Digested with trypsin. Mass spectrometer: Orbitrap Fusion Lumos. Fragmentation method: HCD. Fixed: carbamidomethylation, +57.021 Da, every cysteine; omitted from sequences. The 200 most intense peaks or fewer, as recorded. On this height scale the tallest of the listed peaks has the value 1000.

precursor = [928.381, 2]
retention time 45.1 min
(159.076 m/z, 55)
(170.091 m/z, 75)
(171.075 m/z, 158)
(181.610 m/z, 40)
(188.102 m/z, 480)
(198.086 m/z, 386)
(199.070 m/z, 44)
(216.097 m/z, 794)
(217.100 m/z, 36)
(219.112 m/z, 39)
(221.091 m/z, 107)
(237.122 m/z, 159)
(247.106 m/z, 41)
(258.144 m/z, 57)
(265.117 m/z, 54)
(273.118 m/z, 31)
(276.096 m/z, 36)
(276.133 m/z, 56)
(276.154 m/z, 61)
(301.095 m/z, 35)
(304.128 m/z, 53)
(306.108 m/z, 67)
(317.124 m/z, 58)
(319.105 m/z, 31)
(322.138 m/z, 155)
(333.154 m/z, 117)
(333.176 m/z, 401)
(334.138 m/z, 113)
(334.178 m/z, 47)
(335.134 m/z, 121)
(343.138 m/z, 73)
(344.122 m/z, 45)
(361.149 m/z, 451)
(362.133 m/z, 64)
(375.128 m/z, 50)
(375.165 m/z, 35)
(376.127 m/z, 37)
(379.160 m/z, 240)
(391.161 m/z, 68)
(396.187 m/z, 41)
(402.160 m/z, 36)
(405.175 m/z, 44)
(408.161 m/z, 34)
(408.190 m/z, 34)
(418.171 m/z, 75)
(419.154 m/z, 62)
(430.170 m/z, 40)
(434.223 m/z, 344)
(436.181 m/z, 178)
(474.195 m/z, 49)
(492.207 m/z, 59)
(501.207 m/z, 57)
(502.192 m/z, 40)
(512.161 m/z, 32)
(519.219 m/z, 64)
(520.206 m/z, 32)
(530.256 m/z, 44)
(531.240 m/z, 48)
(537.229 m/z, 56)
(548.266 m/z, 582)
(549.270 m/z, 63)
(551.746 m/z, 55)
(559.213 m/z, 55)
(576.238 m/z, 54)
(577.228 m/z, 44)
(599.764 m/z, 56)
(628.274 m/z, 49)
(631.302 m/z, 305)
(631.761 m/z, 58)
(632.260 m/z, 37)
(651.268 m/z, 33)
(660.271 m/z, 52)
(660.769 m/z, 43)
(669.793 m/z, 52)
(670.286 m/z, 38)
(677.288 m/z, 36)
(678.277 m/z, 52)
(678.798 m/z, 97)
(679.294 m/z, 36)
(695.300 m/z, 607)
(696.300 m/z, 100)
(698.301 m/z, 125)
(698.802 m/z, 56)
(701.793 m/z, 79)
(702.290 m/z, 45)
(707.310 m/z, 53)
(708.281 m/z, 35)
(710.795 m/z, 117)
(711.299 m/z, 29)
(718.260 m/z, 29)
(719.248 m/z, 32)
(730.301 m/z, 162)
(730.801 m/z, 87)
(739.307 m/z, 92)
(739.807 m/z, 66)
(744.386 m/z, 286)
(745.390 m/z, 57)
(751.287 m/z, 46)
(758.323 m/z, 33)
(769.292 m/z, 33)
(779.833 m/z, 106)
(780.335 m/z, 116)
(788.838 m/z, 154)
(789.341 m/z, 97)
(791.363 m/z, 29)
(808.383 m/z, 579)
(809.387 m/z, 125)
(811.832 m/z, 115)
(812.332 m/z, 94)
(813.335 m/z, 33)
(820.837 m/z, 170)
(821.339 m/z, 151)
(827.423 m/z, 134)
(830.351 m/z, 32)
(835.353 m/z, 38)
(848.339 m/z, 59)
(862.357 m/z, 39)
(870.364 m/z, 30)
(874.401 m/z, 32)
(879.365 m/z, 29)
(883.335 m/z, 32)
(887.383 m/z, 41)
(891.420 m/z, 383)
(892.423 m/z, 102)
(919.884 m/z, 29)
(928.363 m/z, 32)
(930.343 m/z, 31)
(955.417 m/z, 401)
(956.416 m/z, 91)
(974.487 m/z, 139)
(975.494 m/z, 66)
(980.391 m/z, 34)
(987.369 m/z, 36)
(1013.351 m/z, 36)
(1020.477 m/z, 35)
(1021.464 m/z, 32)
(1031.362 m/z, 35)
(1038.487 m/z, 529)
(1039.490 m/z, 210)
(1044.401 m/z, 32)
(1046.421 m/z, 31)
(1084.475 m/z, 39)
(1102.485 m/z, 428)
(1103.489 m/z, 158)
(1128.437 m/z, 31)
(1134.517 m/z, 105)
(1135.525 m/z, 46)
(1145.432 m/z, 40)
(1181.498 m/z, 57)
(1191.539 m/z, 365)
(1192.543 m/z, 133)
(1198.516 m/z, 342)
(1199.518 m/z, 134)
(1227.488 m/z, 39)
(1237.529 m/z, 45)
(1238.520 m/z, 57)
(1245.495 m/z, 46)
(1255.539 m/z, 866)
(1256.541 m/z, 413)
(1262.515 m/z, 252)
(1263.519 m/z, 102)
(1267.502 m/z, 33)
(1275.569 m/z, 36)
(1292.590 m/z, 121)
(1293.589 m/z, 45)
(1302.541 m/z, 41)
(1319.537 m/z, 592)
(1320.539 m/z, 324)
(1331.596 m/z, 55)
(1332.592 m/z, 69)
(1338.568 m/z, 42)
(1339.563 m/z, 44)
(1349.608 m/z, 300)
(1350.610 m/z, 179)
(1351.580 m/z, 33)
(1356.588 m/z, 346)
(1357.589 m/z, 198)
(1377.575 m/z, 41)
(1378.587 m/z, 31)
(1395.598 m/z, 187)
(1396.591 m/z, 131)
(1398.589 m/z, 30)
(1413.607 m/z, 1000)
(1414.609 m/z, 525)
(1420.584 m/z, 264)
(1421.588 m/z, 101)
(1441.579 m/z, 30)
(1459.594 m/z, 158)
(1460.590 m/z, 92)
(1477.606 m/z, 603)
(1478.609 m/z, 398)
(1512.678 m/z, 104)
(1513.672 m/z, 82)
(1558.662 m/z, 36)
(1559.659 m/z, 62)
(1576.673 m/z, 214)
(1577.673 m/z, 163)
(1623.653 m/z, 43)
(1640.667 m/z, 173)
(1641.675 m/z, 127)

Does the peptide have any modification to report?
Yes, report oxidation on M9 and oxidation on M11.

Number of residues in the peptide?
Peptide length = 16 residues.

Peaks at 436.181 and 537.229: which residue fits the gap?
Observed difference: 101.048. Matching residue: threonine (T). Residue mass: 101.048.

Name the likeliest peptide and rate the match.
* NTYGTGCFM[Oxidation]LM[Oxidation]NTGEK, probability 99%

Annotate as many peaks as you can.
159.076: int. GT, 188.102: a2, 198.086: b2-H2O, 199.070: b2-NH3, 216.097: b2, 217.100: b2 M+1, 221.091: int. YG, 237.122: int. TY-CO, 247.106: int. TY-H2O, 258.144: y2-H2O, 265.117: int. TY, 273.118: int. NTG, 276.154: y2, 301.095: int. TGC-H2O, 304.128: int. TYG-H2O, 319.105: int. TGC, 322.138: int. TYG, 333.176: y3, 334.178: y3 M+1, 361.149: b3-H2O, 362.133: b3-NH3, 375.165: int. LM[Oxidation]N, 376.127: int. GTGC, 379.160: b3, 402.160: int. NTGE, 408.161: int. M[Oxidation]LM[Oxidation], 408.190: int. FM[Oxidation]L, 418.171: b4-H2O, 419.154: b4-NH3, 434.223: y4, 436.181: b4, 512.161: int. GCFM[Oxidation], 519.219: b5-H2O, 520.206: b5-NH3, 530.256: y5-H2O, 531.240: y5-NH3, 537.229: b5, 548.266: y5, 549.270: y5 M+1, 551.746: y9^2+, 576.238: b6-H2O, 577.228: b6-NH3, 599.764: y10-CH4SO^2+, 628.274: y11-CH4SO^2+, 631.302: y6-CH4SO, 631.761: y10^2+, 632.260: y10^2+ M+1, 651.268: y11-H2O^2+, 660.271: y11^2+, 660.769: y11^2+ M+1, 677.288: y6-H2O, 678.277: y6-NH3, 678.798: y12-CH4SO^2+, 679.294: y12-CH4SO^2+ M+1, 695.300: y6, 696.300: y6 M+1, 701.793: y12-H2O^2+, 702.290: y12-H2O^2+ M+1, 707.310: y13-CH4SO^2+, 710.795: y12^2+, 711.299: y12^2+ M+1, 730.301: y13-H2O^2+, 730.801: y13-H2O^2+ M+1, 739.307: y13^2+, 739.807: y13^2+ M+1, 744.386: y7-CH4SO, 745.390: y7-CH4SO M+1, 788.838: y14-CH4SO^2+, 789.341: y14-CH4SO^2+ M+1, 791.363: y7-NH3, 808.383: y7, 809.387: y7 M+1, 811.832: y14-H2O^2+, 812.332: y14-H2O^2+ M+1, 820.837: y14^2+, 821.339: y14^2+ M+1, 862.357: y15-H2O^2+, 883.335: b8-H2O, 891.420: y8-CH4SO, 892.423: y8-CH4SO M+1, 955.417: y8, 956.416: y8 M+1, 1031.362: b9-NH3, 1038.487: y9-CH4SO, 1039.490: y9-CH4SO M+1, 1084.475: y9-H2O, 1102.485: y9, 1103.489: y9 M+1, 1198.516: y10-CH4SO, 1199.518: y10-CH4SO M+1, 1245.495: y10-NH3, 1255.539: y11-CH4SO, 1256.541: y11-CH4SO M+1, 1262.515: y10, 1263.519: y10 M+1, 1319.537: y11, 1320.539: y11 M+1, 1356.588: y12-CH4SO, 1357.589: y12-CH4SO M+1, 1413.607: y13-CH4SO, 1414.609: y13-CH4SO M+1, 1420.584: y12, 1421.588: y12 M+1, 1459.594: y13-H2O, 1460.590: y13-H2O M+1, 1477.606: y13, 1478.609: y13 M+1, 1576.673: y14-CH4SO, 1577.673: y14-CH4SO M+1, 1623.653: y14-NH3, 1640.667: y14, 1641.675: y14 M+1

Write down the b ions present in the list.
b2, b3, b4 and b5.

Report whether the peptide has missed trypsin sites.
Zero.

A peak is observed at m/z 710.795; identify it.
m/z 710.795 = y12^2+; the last 12 residues (TGCFMLMNTGEK), charge 2+.

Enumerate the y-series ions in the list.
y2, y3, y4, y5, y6, y7, y8, y9, y10, y11, y12, y13 and y14.